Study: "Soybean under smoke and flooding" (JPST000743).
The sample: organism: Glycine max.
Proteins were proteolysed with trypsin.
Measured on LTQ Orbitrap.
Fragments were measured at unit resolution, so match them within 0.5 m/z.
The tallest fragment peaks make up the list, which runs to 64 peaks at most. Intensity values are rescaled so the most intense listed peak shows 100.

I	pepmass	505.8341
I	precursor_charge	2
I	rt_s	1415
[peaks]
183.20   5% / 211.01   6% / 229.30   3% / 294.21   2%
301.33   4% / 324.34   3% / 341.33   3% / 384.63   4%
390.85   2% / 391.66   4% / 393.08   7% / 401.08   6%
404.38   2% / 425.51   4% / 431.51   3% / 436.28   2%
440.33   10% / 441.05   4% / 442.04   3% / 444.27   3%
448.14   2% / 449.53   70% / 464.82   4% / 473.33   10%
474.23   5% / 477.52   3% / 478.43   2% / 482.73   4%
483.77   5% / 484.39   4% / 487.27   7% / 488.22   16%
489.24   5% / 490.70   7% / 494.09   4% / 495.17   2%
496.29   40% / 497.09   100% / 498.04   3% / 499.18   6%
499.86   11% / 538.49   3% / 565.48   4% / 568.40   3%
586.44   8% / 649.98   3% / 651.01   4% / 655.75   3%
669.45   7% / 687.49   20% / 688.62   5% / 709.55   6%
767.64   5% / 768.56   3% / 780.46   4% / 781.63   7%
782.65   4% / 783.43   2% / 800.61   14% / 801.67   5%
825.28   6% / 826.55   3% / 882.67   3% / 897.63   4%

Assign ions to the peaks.
* 497.09 = prec-H2O^2+
* 449.53 = y8^2+
* 687.49 = y6
* 800.61 = y7
* 473.33 = y4
* 440.33 = y8-H2O^2+
* 586.44 = y5
* 669.45 = y6-H2O
* 688.62 = y6 M+1
* 767.64 = b7
* 801.67 = y7 M+1
* 183.20 = a2
* 897.63 = y8
* 768.56 = b7 M+1
* 568.40 = y5-H2O
* 538.49 = b5
* 324.34 = b3

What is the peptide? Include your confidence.
IPITITKPK
Reliability: 0.99
Not ruled out: none found